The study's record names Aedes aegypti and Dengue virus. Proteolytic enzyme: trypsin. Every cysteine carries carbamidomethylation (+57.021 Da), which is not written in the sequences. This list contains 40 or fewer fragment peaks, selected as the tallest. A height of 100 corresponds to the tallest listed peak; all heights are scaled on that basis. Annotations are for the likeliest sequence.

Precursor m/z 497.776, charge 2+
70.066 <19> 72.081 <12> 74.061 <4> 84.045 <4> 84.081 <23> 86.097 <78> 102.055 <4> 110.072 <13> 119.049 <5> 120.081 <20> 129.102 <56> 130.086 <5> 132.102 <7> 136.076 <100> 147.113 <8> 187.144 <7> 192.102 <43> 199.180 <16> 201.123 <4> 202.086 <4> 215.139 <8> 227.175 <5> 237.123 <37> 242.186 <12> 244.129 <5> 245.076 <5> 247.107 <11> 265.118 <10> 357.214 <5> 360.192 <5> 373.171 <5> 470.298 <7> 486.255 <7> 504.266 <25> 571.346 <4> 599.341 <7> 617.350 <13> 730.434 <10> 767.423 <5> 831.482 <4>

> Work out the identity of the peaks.
132.102 -> y1, 504.266 -> y4, 617.350 -> y5, 730.434 -> y6, 831.482 -> y7, 265.118 -> b2, 486.255 -> y4-H2O, 599.341 -> y5-H2O, 247.107 -> b2-H2O, 360.192 -> b3-H2O, 237.123 -> a2, 187.144 -> TL-CO internal, 199.180 -> LL-CO internal, 215.139 -> TL internal, 227.175 -> LL internal, 242.186 -> LK internal, 244.129 -> KD internal, 245.076 -> DE internal, 357.214 -> LKD internal, 373.171 -> KDE internal, 470.298 -> LLKD internal, 74.061 -> T immonium, 84.045 -> E-H2O immonium, 84.081 -> K-NH3 immonium, 86.097 -> L/I immonium, 102.055 -> E immonium, 136.076 -> Y immonium

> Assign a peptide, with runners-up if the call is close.
  YTLLKDEL [near certain, 99%]

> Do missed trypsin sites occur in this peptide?
It contains 1, located after K5.

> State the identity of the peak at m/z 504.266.
Assignment for m/z 504.266: y4, i.e. the last 4 residues (KDEL), charge 1+.

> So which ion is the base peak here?
The peak at m/z 136.076 is the ion Y immonium, which here means the immonium ion of tyrosine.

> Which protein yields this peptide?
Uncharacterized protein (5578806, A0A6I8TQV2, Aedes aegypti), residues 406 to 413 (other genes whose proteins hold it: 1).